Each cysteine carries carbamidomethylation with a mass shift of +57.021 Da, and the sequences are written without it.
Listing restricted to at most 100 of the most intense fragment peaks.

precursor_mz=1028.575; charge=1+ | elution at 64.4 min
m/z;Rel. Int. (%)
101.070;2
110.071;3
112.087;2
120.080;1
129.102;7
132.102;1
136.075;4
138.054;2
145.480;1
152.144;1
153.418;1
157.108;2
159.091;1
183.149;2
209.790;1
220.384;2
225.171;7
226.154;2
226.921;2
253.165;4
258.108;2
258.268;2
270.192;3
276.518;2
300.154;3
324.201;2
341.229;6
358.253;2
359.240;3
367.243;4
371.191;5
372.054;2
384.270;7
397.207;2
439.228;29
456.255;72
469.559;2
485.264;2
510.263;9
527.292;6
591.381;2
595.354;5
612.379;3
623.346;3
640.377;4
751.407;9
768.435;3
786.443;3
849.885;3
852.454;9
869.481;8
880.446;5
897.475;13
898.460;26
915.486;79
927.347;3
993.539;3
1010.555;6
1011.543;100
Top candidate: RLADALQEL
Estimated probability: 0.99
Lower-ranked matches: -
Mods: none; Matched intensity: 59%; Bonds covered: 7 of 8; Source protein: Prelamin-A/C (LMNA, P02545); Position in protein: 240-248; Precursor neutral mass: 1027.568 Da
Labelled peaks: y(1) (132.102); b(2) (270.192); b(3) (341.229); b(4) (456.255); b(5) (527.292); b(6) (640.377); b(7) (768.435); b(8) (897.475); y(3)-H2O (371.191); y(4)-NH3 (485.264); b(4)-NH3 (439.228); b(5)-NH3 (510.263); b(6)-NH3 (623.346); b(7)-NH3 (751.407); b(8)-NH3 (880.446); a(6) (612.379); a(8) (869.481); parent-H2O (1010.555); parent-NH3 (1011.543); QE internal (258.108); LAD internal (300.154); imm(Q) (101.070); imm(R-NH3) (112.087)

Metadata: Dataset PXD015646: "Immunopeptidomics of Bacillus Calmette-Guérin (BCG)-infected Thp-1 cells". Sample conditions: organism: Homo sapiens infected with Mycobacterium bovis BCG; strain: THP-1; material: macrophage-like cells (PMA-differentiated); treatment: infection with BCG-GFP; extract: HLA class I-bound peptides (W6/32 immunoprecipitation); fraction: pooled even HPLC fractions. Measurement was carried out with no protease digestion. The data come from Orbitrap Fusion Lumos.